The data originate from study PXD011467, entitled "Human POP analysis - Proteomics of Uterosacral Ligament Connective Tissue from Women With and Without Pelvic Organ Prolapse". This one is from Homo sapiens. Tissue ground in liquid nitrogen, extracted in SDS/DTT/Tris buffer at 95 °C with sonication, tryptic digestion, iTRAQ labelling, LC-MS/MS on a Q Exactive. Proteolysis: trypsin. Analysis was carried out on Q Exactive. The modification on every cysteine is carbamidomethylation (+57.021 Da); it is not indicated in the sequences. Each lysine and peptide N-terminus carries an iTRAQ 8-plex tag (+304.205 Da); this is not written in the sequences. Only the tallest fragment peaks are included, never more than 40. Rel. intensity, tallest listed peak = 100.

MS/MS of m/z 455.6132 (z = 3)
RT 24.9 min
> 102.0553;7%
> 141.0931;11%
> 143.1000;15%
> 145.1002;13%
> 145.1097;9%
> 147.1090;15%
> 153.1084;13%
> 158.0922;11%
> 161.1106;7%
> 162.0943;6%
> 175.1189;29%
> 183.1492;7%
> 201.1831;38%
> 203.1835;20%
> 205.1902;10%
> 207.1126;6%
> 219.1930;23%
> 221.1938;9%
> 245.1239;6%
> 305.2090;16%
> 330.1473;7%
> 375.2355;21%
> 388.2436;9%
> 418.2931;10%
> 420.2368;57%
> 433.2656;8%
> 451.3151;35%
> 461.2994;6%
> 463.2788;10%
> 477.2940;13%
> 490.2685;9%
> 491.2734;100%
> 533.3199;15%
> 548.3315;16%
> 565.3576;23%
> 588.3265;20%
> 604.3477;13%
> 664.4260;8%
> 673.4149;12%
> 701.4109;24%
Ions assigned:
  451.3151 y1
  565.3576 y2
  664.4260 y3
  420.2368 b1
  491.2734 b2
  588.3265 b3
  701.4109 b4
  548.3315 y2-NH3
  463.2788 a2
  673.4149 a4
  305.2090 tag ion
Possible sequences:
#1 DAPIVNK	high
Precursor error: -7.8 ppm; Cleavages seen: 6 of 6; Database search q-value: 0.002; Taxon: Homo sapiens